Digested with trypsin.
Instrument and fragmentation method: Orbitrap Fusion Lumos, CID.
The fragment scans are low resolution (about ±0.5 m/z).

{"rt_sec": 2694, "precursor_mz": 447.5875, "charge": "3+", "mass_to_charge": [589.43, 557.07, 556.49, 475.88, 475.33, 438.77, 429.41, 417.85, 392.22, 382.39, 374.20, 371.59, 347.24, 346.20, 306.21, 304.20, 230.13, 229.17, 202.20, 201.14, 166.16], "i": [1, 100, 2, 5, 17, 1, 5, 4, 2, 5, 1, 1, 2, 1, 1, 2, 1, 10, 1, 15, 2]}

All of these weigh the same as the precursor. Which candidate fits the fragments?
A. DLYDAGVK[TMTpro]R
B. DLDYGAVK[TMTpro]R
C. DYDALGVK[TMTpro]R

The peptide is DLYDAGVK[TMTpro]R (A). Matches among the b and y ions: 7 for A, 4 for B and 3 for C.

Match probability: 99%
Ions assigned:
201.14  a2
229.17  b2
382.39  y4(2+)
417.85  y5(2+)
475.33  y6(2+)
557.07  y7(2+)